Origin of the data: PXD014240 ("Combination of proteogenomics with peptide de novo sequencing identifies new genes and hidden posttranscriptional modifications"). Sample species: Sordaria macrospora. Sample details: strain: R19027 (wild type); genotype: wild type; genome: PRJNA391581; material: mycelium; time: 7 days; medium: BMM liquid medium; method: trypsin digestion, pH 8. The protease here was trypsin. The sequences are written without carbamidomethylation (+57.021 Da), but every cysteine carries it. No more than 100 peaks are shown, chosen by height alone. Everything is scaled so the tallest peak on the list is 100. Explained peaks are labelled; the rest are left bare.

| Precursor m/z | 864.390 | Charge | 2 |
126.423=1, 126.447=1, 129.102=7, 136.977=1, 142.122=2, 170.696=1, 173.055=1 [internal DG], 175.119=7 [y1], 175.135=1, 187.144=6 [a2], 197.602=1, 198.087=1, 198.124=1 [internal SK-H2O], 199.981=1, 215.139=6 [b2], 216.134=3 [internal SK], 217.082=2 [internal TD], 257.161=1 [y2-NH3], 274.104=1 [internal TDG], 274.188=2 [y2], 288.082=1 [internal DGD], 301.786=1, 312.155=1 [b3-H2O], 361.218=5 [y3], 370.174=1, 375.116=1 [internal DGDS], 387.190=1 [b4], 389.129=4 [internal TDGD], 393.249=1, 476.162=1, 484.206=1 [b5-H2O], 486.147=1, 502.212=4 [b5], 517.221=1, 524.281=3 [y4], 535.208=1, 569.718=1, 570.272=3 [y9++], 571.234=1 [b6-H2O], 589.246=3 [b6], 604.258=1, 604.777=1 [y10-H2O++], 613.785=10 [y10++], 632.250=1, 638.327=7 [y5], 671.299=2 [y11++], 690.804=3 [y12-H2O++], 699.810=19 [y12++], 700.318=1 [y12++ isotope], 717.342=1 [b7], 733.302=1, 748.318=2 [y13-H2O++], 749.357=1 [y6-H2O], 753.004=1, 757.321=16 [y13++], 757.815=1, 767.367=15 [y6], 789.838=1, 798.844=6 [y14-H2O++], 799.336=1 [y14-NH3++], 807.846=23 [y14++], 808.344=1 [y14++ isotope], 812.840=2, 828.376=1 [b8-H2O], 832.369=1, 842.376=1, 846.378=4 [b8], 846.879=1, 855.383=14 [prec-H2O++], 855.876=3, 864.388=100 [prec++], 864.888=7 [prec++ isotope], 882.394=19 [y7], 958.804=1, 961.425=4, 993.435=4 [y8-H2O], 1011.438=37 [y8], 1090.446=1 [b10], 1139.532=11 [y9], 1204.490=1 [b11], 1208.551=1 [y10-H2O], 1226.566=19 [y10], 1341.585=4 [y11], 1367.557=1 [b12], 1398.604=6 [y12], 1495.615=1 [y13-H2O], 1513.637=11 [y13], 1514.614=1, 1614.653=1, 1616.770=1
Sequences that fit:
- ITDGDSKEDENYSVR (prob. 0.99)
Modifications: none
Elemental formula: C70H110N20O31
Bond coverage: 14 of 14
Source protein: Extracellular matrix protein (SMACR_00234, A0A8S9A129)
Protein positions: 89-103
Neutral mass: 1726.765 Da